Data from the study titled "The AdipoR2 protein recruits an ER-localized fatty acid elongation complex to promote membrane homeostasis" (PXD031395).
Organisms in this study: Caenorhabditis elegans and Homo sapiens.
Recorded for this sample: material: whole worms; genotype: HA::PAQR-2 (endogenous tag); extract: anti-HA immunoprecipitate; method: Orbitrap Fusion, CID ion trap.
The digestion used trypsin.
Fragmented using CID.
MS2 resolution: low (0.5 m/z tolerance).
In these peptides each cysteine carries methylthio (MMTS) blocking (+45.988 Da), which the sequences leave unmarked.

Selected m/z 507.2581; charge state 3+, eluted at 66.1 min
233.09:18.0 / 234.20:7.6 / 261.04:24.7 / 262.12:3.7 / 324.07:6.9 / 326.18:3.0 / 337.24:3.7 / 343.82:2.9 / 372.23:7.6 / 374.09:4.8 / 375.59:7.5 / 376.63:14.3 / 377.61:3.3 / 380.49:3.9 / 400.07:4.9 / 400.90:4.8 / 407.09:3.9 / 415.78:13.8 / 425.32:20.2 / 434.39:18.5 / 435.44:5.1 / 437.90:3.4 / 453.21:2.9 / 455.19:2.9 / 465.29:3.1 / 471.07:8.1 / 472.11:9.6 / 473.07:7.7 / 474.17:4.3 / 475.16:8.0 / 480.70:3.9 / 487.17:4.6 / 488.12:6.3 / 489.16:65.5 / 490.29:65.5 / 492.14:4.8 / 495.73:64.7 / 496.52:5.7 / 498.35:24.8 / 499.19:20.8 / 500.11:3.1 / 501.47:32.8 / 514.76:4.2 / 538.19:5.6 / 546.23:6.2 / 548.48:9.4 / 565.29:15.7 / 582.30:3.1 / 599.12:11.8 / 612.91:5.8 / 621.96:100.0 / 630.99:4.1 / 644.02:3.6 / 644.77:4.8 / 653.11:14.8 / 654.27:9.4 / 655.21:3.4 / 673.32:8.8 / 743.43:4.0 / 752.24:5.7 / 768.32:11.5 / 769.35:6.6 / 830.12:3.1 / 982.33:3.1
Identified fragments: 324.07 (y2 +CR); 538.19 (y4 +LT); 653.11 (y5 +D); 752.24 (y6 +V); 376.63 (y6++); 582.30 (b6); 768.32 (b8 +SV); 434.39 (b9++ +V); 982.33 (b10 +D); 548.48 (b11++ +L); 599.12 (b12++ +T); 673.32 (b13++ +C); 407.09 (y3-H2O); 565.29 (b6-NH3); 425.32 (b9-H2O++ or y3); 501.47 (parent-H2O+++); 769.35 (b8 M+1)
Putative peptide: VPTANVSVVDLTCR, 90%
Formula: C63H110N18O21S2
Share of listed intensity explained: 25%
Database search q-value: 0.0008
Organism: Homo sapiens